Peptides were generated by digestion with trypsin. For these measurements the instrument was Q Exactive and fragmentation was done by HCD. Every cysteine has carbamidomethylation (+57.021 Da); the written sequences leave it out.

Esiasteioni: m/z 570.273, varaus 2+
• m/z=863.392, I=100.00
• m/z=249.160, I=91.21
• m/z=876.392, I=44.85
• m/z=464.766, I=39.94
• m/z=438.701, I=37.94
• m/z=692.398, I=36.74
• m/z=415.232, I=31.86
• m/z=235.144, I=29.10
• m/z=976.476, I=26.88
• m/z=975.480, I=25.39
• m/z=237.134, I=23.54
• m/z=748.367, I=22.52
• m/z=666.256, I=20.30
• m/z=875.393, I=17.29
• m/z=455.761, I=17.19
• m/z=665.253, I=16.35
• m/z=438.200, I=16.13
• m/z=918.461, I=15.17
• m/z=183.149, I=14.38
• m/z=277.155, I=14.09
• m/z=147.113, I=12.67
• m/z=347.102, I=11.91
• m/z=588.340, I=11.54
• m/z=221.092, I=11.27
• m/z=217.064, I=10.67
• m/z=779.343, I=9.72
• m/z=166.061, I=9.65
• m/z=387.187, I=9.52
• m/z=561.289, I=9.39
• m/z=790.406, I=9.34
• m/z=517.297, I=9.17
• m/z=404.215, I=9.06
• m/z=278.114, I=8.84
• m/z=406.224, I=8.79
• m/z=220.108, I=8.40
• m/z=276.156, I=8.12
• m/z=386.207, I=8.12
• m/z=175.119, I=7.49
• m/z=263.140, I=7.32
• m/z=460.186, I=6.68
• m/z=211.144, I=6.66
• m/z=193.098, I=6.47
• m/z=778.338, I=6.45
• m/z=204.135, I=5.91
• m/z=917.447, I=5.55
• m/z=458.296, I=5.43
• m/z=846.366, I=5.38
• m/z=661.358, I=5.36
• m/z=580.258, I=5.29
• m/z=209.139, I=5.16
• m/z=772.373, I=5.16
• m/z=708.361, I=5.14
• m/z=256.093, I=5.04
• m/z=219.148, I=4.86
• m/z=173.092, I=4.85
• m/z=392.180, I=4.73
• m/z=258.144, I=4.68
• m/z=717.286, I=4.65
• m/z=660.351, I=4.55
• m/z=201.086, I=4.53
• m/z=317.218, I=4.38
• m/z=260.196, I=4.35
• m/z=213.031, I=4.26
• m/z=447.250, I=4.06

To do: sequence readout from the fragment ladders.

The 2+ precursor ion, m/z 570.273, has neutral mass 1138.531 Da.

y ions, from the C-terminus, starting at water plus a proton (19.018):
y1 147.113: +128.095 = K
y2 276.156: +129.043 = E
y3 404.215: +128.059 = Q
y4 517.297: +113.082 = L/I
y5 588.340: +71.043 = A
y6 748.367: +160.027 = C(+57.02)
y7 863.392: +115.025 = D
y8 976.476: +113.084 = L/I
Remainder from the last y ion to MH+: 163.06 = Y

b ladder from the N-terminus, baseline proton = 1.007:
b2 277.155: +276.148 = a gap (could be L/I + Y, in either order)
b3 392.180: +115.025 = D

So the match is YLDCALQEK, and its mass works out to 1138.533 Da. Note that the steps do not separate L from I.

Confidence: 0.99
Ion assignments: 863.392 y7, 249.160 a2, 976.476 y8, 748.367 y6, 277.155 b2, 147.113 y1, 347.102 int(DCA), 588.340 y5, 387.187 y3-NH3, 517.297 y4, 404.215 y3, 276.156 y2, 386.207 y3-H2O, 460.186 int(LDCA), 392.180 b3, 258.144 y2-H2O
Looks chimeric with: YGGAEVDELGK, 2+, precursor 569.28. Ions: 204.135 y2, 221.092 b2, 278.114 b3, 317.218 y3, 561.289 y5, 660.351 y6